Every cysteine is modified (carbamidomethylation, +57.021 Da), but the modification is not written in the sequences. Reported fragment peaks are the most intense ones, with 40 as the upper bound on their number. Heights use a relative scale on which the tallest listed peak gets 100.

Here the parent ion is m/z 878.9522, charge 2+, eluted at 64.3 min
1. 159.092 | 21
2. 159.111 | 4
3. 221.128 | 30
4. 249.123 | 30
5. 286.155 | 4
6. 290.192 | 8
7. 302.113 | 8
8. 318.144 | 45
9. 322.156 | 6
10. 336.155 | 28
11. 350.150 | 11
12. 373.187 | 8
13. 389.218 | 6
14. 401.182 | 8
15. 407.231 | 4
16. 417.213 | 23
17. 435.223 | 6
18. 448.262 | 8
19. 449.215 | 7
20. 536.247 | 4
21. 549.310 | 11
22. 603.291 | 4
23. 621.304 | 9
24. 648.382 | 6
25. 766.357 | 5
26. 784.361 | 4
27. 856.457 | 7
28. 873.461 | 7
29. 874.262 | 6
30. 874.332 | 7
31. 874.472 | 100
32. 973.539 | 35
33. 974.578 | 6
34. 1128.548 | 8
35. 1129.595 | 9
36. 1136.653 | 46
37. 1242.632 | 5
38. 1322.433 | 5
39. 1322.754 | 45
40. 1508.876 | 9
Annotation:
| m/z | ion |
|---|---|
| 159.092 | W immonium |
| 221.128 | a2 |
| 249.123 | b2 |
| 286.155 | int. VW |
| 290.192 | y2 |
| 318.144 | b3-H2O |
| 322.156 | int. WY-CO |
| 336.155 | b3 |
| 350.150 | int. WY |
| 373.187 | int. SVW |
| 407.231 | a4 |
| 417.213 | b4-H2O |
| 435.223 | b4 |
| 448.262 | y4 |
| 449.215 | int. VWY |
| 536.247 | int. SVWY |
| 549.310 | y5 |
| 603.291 | b5-H2O |
| 621.304 | b5 |
| 648.382 | y6 |
| 766.357 | b6-H2O |
| 784.361 | b6 |
| 856.457 | y8-H2O |
| 874.472 | y8 |
| 973.539 | y9 |
Suggested sequence: TFSVWYVPEVTGTHK(+6.02)
Confidence in the match: high, 99%
Modified residues: a heavy SILAC label on K15 | Theoretical neutral mass: 1755.8928 Da | Share of listed intensity explained: 70% | Bonds covered: 10 of 14 | Source protein: Filamin-A (FLNA, P21333) | Position in protein: 341-355 | Species: Homo sapiens | Residues whose order the peaks leave open: T1-F2, P8-E9, G12-T13, H14-K15

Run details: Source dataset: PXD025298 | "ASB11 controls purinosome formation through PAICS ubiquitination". The material is from Homo sapiens. Sample details: material: kidney cells; treatment: proteasome inhibitor MG132; dose: 1 mM; time: 16 hours; medium: SILAC DMEM with 10% dialyzed fetal bovine serum; extract: K-ε-GG ubiquitin remnant peptide enrichment; method: SILAC (heavy Arg10/Lys6 vs light), Orbitrap Elite; silac mix: ASB11 overexpression (heavy) vs empty vector (light). Digestion protease: trypsin. Frag. method: HCD.